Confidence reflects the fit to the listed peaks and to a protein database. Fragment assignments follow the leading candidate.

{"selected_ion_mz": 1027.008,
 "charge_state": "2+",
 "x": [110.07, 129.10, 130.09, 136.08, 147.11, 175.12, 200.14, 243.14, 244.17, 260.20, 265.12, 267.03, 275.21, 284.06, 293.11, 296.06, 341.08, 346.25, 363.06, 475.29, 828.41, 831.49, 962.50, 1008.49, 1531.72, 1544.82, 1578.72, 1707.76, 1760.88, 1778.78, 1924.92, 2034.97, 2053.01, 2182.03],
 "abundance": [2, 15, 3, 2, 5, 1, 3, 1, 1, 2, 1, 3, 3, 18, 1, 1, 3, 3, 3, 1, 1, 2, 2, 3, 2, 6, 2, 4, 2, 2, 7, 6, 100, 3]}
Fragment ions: {"y1 +K": 147.11, "y2 +K": 275.21, "y3 +A": 346.25, "y4 +E": 475.29, "y13": 1544.82, "y15 +TD": 1760.88, "b2 +YE": 293.11, "b13": 1578.72, "b14 +E": 1707.76, "b15 +A": 1778.78, "y1-18": 129.10, "y1-17": 130.09, "a2": 265.12, "prec": 2053.01, "imm(Y)": 136.08}
Candidate: YETDAIQRTEELEEAKK
Reliability: 90%
Modified residues: none
Elemental formula: C87H141N23O34
Monoisotopic mass: 2052.0011 Da
Matched intensity: 71%
Bonds covered: 6 of 16
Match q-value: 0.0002

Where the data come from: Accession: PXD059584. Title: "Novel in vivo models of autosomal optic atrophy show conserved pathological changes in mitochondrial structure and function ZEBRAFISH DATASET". The sample comes from Danio rerio. Recorded for this sample: material: larval heads. Proteolysis was carried out with trypsin. These spectra were measured on Q Exactive. These are deconvoluted peaks, so an ion of higher charge, the precursor included, can appear at its 1+ m/z.